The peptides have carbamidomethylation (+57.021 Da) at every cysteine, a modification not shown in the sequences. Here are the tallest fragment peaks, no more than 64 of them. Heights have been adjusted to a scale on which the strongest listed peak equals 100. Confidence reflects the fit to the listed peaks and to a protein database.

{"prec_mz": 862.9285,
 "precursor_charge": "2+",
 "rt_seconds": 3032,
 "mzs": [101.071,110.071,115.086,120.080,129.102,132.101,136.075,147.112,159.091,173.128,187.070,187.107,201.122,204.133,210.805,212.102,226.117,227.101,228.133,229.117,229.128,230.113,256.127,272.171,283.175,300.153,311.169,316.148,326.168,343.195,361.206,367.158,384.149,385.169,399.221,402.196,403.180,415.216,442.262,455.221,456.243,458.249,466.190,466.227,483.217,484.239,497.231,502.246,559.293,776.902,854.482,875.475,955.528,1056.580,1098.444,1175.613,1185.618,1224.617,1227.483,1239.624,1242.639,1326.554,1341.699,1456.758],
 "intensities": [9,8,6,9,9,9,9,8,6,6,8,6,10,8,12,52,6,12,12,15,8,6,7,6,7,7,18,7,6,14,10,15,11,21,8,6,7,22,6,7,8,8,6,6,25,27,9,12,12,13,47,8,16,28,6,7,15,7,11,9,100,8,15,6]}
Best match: GDPNVGETTPVVTWPR, 0.99
Mods: none
Chemical formula: C76H117N21O25
Calculated monoisotopic mass: 1723.8529 Da
Explained intensity: 43%
Cleavages seen: 10 of 15
Precursor neutral mass: 1723.842 Da
Termini: one end was not made by the enzyme
Fragment assignments:
- y(2), 272.17
- y(3), 458.25
- y(4), 559.29
- y(7), 854.48
- y(8), 955.53
- y(9), 1056.58
- y(10), 1185.62
- y(11), 1242.64
- y(12), 1341.70
- y(14)++, 776.90
- b(4), 384.15
- b(5), 483.22
- b(5)-NH3, 466.19
- a(5), 455.22
- int(TTP), 300.15
- int(PNV), 311.17
- int(TTPV), 399.22
- int(PNVGE), 497.23
- imm(W), 159.09

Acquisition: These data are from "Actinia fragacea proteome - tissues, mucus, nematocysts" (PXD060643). This sample is of Actinia fragacea origin. Recorded for this sample: extract: SDT buffer protein extract, trypsin digest. Digestion enzyme: trypsin. The mass spectrometer used was Q Exactive HF, with HCD as the fragmentation method.